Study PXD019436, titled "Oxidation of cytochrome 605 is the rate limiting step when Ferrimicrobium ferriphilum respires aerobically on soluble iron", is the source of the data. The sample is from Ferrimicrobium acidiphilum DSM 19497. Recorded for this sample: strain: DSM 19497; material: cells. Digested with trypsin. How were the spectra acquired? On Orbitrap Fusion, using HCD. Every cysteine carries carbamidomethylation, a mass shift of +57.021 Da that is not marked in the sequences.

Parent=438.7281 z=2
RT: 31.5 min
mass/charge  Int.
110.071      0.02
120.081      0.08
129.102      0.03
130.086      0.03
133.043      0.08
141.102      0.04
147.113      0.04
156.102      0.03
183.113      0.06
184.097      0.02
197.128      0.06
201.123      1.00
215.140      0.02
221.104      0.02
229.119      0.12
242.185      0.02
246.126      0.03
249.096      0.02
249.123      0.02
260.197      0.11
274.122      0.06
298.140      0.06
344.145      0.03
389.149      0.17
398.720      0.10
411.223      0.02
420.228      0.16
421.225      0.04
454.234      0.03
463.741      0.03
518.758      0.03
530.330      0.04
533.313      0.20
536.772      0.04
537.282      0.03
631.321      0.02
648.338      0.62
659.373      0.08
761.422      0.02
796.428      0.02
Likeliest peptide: DLDLCLK (prob. 99%)
Cleavages seen: 6 of 6
Peak identities: 129.102 [y1-H2O], 130.086 [y1-NH3], 133.043 [immonium C(cam)], 147.113 [y1], 201.123 [a2], 229.119 [b2], 242.185 [y2-H2O], 246.126 [int LC-CO], 260.197 [y2], 274.122 [int LC], 344.145 [b3], 389.149 [int DLC], 420.228 [y3], 533.313 [y4], 648.338 [y5], 761.422 [y6]